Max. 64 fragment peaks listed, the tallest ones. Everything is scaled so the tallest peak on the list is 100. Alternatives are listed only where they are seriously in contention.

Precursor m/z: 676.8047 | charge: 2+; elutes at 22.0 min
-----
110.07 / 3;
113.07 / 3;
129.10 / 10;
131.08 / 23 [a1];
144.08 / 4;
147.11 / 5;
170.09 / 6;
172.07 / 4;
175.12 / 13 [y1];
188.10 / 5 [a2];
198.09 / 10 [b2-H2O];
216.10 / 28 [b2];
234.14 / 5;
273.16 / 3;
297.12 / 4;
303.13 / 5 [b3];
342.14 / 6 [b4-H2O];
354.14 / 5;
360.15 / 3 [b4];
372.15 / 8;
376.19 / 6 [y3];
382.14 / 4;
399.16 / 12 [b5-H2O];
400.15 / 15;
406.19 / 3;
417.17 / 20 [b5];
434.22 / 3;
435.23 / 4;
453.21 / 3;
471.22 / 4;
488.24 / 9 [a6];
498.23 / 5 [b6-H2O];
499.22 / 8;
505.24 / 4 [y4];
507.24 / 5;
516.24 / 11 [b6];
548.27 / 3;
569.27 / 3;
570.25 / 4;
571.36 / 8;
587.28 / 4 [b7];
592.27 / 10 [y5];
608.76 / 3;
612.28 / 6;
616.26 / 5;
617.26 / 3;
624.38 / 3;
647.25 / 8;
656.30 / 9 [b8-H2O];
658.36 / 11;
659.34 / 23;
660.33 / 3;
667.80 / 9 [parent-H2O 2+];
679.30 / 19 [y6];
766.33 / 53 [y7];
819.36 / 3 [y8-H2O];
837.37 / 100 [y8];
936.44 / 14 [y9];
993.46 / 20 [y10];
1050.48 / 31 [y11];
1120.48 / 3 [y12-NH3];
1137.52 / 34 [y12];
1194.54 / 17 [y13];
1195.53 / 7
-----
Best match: [Carbamidomethyl]-TGSGGVASSSESNR [50%]
Neutral mass: 1351.595 Da

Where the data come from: organism=Homo sapiens. Conditions of this sample: material: anti-Flag immunoprecipitate from whole-cell lysate; extract: Flag affinity pull-down, SDS-PAGE gel bands. Protease used: trypsin. Fragment spectra were generated by HCD and measured on Q Exactive HF.